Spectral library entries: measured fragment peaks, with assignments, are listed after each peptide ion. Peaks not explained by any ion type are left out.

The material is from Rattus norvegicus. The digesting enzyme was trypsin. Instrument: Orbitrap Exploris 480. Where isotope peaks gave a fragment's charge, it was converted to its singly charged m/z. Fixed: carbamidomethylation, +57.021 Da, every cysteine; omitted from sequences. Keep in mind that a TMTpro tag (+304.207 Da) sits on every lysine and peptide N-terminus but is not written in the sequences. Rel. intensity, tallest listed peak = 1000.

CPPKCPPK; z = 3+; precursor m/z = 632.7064
Masse 305.214, Int. 174 [tag ion]
Masse 437.249, Int. 206 [a1+]
Masse 451.320, Int. 194 [y1+]
Masse 465.244, Int. 583 [b1+]
Masse 548.372, Int. 262 [y2+]
Masse 627.415, Int. 51 [y3-H2O+]
Masse 645.425, Int. 648 [y3+]
Masse 787.442, Int. 116 [y4-H2O+]
Masse 805.454, Int. 196 [y4+]
Masse 1091.650, Int. 90 [b4+]
Masse 1223.683, Int. 50 [a5+]
Masse 1251.681, Int. 211 [b5+]
Masse 1334.807, Int. 126 [y6+]
Masse 1431.860, Int. 1000 [y7+]
Masse 1896.096, Int. 398 [p+]
P(correct): 99%

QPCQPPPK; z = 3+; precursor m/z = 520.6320
Masse 167.117, Int. 46 [internal PP-CO]
Masse 195.112, Int. 25 [internal PP]
Masse 230.095, Int. 37 [internal PC-CO]
Masse 258.090, Int. 52 [internal PC]
Masse 289.095, Int. 14 [internal CQ]
Masse 305.214, Int. 141 [tag ion]
Masse 386.148, Int. 42 [internal PCQ]
Masse 405.276, Int. 100 [a1+]
Masse 433.272, Int. 1000 [b1+]
Masse 451.319, Int. 212 [y1+]
Masse 530.326, Int. 16 [b2+]
Masse 548.371, Int. 737 [y2+]
Masse 645.424, Int. 773 [y3+]
Masse 662.361, Int. 38 [a3+]
Masse 673.324, Int. 12 [b3-NH3+]
Masse 690.354, Int. 108 [b3+]
Masse 742.477, Int. 334 [y4+]
Masse 790.418, Int. 33 [a4+]
Masse 818.411, Int. 115 [b4+]
Masse 853.508, Int. 11 [y5-NH3+]
P(correct): 99%

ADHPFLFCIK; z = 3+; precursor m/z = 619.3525
Masse 110.071, Int. 248 [Imm-H]
Masse 120.080, Int. 171 [Imm-F]
Masse 217.133, Int. 120 [internal PF-CO]
Masse 245.128, Int. 397 [internal PF]
Masse 305.214, Int. 130 [tag ion]
Masse 314.672, Int. 120 [b3++]
Masse 363.198, Int. 122 [b4++]
Masse 451.319, Int. 568 [y1+]
Masse 491.278, Int. 466 [b2+]
Masse 564.403, Int. 147 [y2+]
Masse 600.341, Int. 117 [a3+]
Masse 628.335, Int. 1000 [b3+]
Masse 724.437, Int. 171 [y3+]
Masse 844.462, Int. 723 [a5+]
Masse 871.503, Int. 277 [y4+]
Masse 872.456, Int. 796 [b5+]
P(correct): 99%

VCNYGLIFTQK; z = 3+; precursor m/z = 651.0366
Masse 120.080, Int. 227 [Imm-F]
Masse 136.075, Int. 316 [Imm-Y]
Masse 221.128, Int. 47 [internal FT-CO]
Masse 230.113, Int. 27 [internal TQ]
Masse 233.164, Int. 39 [internal IF-CO]
Masse 249.123, Int. 43 [internal FT]
Masse 261.159, Int. 27 [internal IF]
Masse 281.679, Int. 47 [y2-NH3++]
Masse 290.192, Int. 28 [y2++]
Masse 305.213, Int. 79 [tag ion]
Masse 340.717, Int. 26 [y3++]
Masse 376.287, Int. 26 [a1+]
Masse 404.282, Int. 183 [b1+]
Masse 451.320, Int. 433 [y1+]
Masse 561.366, Int. 36 [y2-H2O+]
Masse 562.352, Int. 107 [y2-NH3+]
Masse 564.313, Int. 74 [b2+]
Masse 579.378, Int. 207 [y2+]
Masse 662.414, Int. 54 [y3-H2O+]
Masse 678.355, Int. 417 [b3+]
Masse 680.425, Int. 296 [y3+]
Masse 809.483, Int. 90 [y4-H2O+]
Masse 810.474, Int. 19 [y4-NH3+]
Masse 813.423, Int. 34 [a4+]
Masse 827.493, Int. 263 [y4+]
Masse 841.418, Int. 233 [b4+]
Masse 881.412, Int. 23 [b5-NH3+]
Masse 898.439, Int. 1000 [b5+]
Masse 940.577, Int. 39 [y5+]
Masse 983.529, Int. 132 [a6+]
Masse 994.497, Int. 21 [b6-NH3+]
Masse 1011.523, Int. 536 [b6+]
Masse 1124.608, Int. 65 [b7+]
P(correct): 99%